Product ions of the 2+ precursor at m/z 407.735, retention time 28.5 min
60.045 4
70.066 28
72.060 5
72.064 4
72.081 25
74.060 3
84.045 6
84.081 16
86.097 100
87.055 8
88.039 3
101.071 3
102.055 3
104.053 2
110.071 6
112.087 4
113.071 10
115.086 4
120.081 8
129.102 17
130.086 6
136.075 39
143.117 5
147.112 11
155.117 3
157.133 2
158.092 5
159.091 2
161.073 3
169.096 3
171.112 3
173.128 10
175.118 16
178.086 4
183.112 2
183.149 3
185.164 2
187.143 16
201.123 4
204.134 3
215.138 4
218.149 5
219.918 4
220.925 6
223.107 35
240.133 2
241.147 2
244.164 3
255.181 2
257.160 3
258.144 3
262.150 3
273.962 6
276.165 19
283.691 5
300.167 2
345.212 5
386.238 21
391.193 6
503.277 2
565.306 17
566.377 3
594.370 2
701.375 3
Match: LSLDPAAK
Confidence: 98%
Close rivals: n/a
PTMs: none
Chemical formula: C36H63N9O12
Backbone bonds with an ion: 5 of 7
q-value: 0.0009
Protein match: Uncharacterized protein (NITMOv2_0434, A0A0K2G7F9)
Protein's organism: Nitrospira moscoviensis
Matched peaks:
60.045 4 immonium S
70.066 28 immonium P
72.060 5 ?
72.064 4 ?
72.081 25 ?
74.060 3 ?
84.045 6 ?
84.081 16 immonium K-NH3
86.097 100 immonium L/I
87.055 8 ?
88.039 3 immonium D
101.071 3 ?
102.055 3 ?
104.053 2 ?
110.071 6 ?
112.087 4 ?
113.071 10 ?
115.086 4 ?
120.081 8 ?
129.102 17 y1-H2O
130.086 6 y1-NH3
136.075 39 ?
143.117 5 ?
147.112 11 y1
155.117 3 ?
157.133 2 ?
158.092 5 ?
159.091 2 ?
161.073 3 ?
169.096 3 ?
171.112 3 ?
173.128 10 a2
175.118 16 ?
178.086 4 ?
183.112 2 b2-H2O
183.149 3 ?
185.164 2 ?
187.143 16 ?
201.123 4 b2
204.134 3 ?
215.138 4 ?
218.149 5 y2
219.918 4 ?
220.925 6 ?
223.107 35 ?
240.133 2 PAA internal
241.147 2 ?
244.164 3 ?
255.181 2 ?
257.160 3 ?
258.144 3 ?
262.150 3 ?
273.962 6 ?
276.165 19 ?
283.691 5 ?
300.167 2 ?
345.212 5 ?
386.238 21 y4
391.193 6 ?
503.277 2 ?
565.306 17 ?
566.377 3 ?
594.370 2 ?
701.375 3 y7

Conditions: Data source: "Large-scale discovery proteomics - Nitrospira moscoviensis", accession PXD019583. The sample material stems from Nitrospira moscoviensis. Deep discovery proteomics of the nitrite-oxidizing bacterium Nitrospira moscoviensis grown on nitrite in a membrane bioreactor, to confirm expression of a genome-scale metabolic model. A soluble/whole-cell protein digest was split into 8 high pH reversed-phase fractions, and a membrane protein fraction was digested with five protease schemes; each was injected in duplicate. Recorded for this sample: run type: fraction series; strain: M-1; genome: NZ_CP011801.1; material: cells; medium: NOB mineral salts medium with nitrite; setting: membrane bioreactor, steady state; extract: soluble protein fraction, high pH reversed-phase fractionated; fraction: high pH fraction 3. Proteins were digested with trypsin. Acquired on Q Exactive.